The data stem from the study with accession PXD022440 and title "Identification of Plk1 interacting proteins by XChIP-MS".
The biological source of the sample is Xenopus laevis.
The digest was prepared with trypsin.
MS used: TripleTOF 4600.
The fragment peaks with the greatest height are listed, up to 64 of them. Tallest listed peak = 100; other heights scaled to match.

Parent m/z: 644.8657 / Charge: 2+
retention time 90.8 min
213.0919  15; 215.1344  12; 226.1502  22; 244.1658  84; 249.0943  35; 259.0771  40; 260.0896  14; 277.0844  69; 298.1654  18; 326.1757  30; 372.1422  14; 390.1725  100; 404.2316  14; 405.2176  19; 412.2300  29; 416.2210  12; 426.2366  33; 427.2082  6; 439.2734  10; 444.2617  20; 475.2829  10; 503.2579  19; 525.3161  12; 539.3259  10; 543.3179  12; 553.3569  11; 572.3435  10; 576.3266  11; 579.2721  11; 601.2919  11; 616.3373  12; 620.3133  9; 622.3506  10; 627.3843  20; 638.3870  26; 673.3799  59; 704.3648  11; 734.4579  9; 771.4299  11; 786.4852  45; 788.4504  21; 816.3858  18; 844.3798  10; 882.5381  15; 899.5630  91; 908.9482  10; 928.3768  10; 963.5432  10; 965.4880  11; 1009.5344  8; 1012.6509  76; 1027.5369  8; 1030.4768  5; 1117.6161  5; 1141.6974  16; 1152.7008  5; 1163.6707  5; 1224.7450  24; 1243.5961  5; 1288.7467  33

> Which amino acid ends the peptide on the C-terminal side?
Lysine (K).

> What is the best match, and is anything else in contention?
M[+15.9949]ELLLTQTVPK (99%)

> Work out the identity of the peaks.
390.1725 b3, 899.5630 y8, 244.1658 y2, 1012.6509 y9, 277.0844 b2, 673.3799 y6, 786.4852 y7, 259.0771 b2-H2O, 249.0943 a2, 426.2366 internal QTVP, 326.1757 b3-CH4SO, 503.2579 b4, 1141.6974 y10, 882.5381 y8-NH3, 616.3373 b5, 572.3435 y5, 1027.5369 b9-H2O

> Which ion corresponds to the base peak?
Assignment for m/z 390.1725: b3, i.e. the first 3 residues (MEL), charge 1+.

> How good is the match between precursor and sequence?
theoretical_mz=644.8627; error=+4.7 ppm.

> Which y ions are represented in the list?
y2, y5, y6, y7, y8, y9 and y10.

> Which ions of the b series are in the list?
b2, b3, b4 and b5.